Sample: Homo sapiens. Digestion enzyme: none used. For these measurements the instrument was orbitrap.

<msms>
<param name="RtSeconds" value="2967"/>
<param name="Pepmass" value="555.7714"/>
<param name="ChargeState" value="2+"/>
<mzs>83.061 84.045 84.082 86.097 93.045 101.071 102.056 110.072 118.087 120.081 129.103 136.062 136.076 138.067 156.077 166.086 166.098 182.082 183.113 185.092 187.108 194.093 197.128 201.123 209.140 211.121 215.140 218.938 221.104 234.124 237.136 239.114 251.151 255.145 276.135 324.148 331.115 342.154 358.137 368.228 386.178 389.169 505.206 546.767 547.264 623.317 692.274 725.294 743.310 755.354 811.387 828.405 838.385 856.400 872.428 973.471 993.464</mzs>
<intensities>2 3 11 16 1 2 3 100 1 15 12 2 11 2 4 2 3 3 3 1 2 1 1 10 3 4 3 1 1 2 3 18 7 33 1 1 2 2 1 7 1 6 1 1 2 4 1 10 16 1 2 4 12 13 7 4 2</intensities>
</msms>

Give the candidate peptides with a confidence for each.
HTFQNDIHV, probability 99%

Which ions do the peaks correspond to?
84.05: imm. Q-NH3, 86.10: imm. L/I, 101.07: imm. Q, 110.07: imm. H, 118.09: y1, 120.08: imm. F, 211.12: a2, 221.10: b2-H2O, 237.14: y2-H2O, 239.11: b2, 251.15: internal IH, 255.15: y2, 276.14: internal FQ, 358.14: internal QND, 368.23: y3, 386.18: b3, 505.21: internal FQND, 546.77: prec-H2O++, 547.26: prec-NH3++, 725.29: b6-H2O, 743.31: b6, 828.41: a7, 838.39: b7-H2O, 856.40: b7, 872.43: y7, 973.47: y8, 993.46: b8

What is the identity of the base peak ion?
The peak at m/z 110.072 comes from imm. H, that is, the immonium ion of histidine.

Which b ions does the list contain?
b2, b3, b6, b7 and b8.

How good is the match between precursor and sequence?
From the calculated m/z, 555.7700, an error of +2.6 ppm follows.

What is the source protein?
Delta(24)-sterol reductase (DHCR24, Q15392), residues 399 to 407.